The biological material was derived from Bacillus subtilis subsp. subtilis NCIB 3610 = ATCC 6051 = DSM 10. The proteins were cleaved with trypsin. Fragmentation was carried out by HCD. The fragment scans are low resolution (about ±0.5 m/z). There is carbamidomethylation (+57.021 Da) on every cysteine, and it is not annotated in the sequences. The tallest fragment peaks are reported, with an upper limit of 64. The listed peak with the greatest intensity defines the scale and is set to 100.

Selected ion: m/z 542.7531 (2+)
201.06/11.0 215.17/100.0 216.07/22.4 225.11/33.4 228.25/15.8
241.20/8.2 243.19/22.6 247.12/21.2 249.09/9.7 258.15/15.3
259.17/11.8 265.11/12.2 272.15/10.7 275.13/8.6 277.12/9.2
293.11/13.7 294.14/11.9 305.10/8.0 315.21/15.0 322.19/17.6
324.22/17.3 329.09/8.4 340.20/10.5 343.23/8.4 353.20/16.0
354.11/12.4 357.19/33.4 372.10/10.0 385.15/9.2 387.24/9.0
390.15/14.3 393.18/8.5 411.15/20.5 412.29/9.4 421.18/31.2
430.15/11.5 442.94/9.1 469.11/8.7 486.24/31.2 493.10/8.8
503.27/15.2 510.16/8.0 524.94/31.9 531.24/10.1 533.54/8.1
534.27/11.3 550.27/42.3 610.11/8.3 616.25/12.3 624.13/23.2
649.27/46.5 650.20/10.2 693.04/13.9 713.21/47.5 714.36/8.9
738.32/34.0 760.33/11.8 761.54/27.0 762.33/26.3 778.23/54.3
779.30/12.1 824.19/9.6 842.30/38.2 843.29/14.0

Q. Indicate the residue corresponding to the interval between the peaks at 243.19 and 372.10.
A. The interval measures 128.91 and matches glutamate (E), residue mass 129.04.

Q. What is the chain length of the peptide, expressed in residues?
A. Its length is 8 residues.

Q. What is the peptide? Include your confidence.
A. EIEYEVM[Oxidation]R
Confidence: almost certain, 99%

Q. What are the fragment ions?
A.
322.19,y2
421.18,y3
550.27,y4
713.21,y5
357.19,y5^2
842.30,y6
243.19,b2
372.10,b3
305.10,y2-17
225.11,b2-18
215.17,a2
714.36,y5+i
843.29,y6+i